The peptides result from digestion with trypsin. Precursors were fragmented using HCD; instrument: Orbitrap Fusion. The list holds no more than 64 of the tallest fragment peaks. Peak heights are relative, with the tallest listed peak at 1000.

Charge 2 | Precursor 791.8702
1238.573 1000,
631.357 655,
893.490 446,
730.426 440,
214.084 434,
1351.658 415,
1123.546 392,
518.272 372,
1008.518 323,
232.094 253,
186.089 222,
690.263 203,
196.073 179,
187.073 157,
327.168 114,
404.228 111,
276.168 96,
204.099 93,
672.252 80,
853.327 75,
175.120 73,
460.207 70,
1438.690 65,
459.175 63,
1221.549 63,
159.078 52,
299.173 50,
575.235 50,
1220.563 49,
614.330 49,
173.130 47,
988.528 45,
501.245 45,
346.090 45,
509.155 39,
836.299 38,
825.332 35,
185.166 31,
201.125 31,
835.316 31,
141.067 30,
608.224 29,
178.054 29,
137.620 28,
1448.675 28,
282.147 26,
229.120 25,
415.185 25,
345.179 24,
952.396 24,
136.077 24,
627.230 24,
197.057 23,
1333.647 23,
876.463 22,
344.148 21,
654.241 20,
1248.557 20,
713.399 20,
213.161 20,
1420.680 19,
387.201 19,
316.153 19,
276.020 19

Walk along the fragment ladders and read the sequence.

The neutral mass calculated from the precursor m/z 791.8702 and charge 2+ is 1581.726 Da.

Reading the y ions from the C-terminus, with water plus a proton (19.018) as the start:
y1 175.120: +156.102 = R
y2 276.168: +101.048 = T
y3 404.228: +128.060 = Q
y4 518.272: +114.044 = N
y5 631.357: +113.085 = L/I
y6 730.426: +99.069 = V
y7 893.490: +163.064 = Y
y8 1008.518: +115.028 = D
y9 1123.546: +115.028 = D
y10 1238.573: +115.027 = D
y11 1351.658: +113.085 = L/I
y12 1438.690: +87.032 = S
Intact peptide (MH+) less the final y ion: 144.04 = S with the terminal +57.02

Starting from a proton (1.007), the b series reads from the N-terminus:
b2 232.094: +231.087 = a gap, perhaps A + C(+57.02)
b3 345.179: +113.085 = L/I
b4 460.207: +115.028 = D
b5 575.235: +115.028 = D
b6 690.263: +115.028 = D
b7 853.327: +163.064 = Y
b8 952.396: +99.069 = V

The sequence assigned to this spectrum is (+57.02)-SSIDDDYVLNQTR, and its computed mass is 1581.727 Da. The steps do not tell L from I, so the letters chosen there are not shown by the ladders.

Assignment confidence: fairly high
Ions assigned: 136.077 [Imm-Y] | 173.130 [internal-SI-CO] | 175.120 [y1] | 185.166 [internal-VL-CO] | 201.125 [internal-SI] | 204.099 [a2] | 213.161 [internal-VL] | 214.084 [b2-H2O] | 229.120 [internal-ID] | 232.094 [b2] | 276.168 [y2] | 316.153 [internal-SID] | 327.168 [b3-H2O] | 344.148 [internal-IDD] | 345.179 [b3] | 346.090 [internal-DDD] | 387.201 [y3-NH3] | 404.228 [y3] | 459.175 [internal-IDDD] | 460.207 [b4] | 501.245 [y4-NH3] | 509.155 [internal-DDDY] | 518.272 [y4] | 575.235 [b5] | 614.330 [y5-NH3] | 631.357 [y5] | 672.252 [b6-H2O] | 690.263 [b6] | 713.399 [y6-NH3] | 730.426 [y6] | 825.332 [a7] | 835.316 [b7-H2O] | 853.327 [b7] | 876.463 [y7-NH3] | 893.490 [y7] | 952.396 [b8] | 1008.518 [y8] | 1123.546 [y9] | 1220.563 [y10-H2O] | 1221.549 [y10-NH3] | 1238.573 [y10] | 1333.647 [y11-H2O] | 1351.658 [y11] | 1420.680 [y12-H2O] | 1438.690 [y12]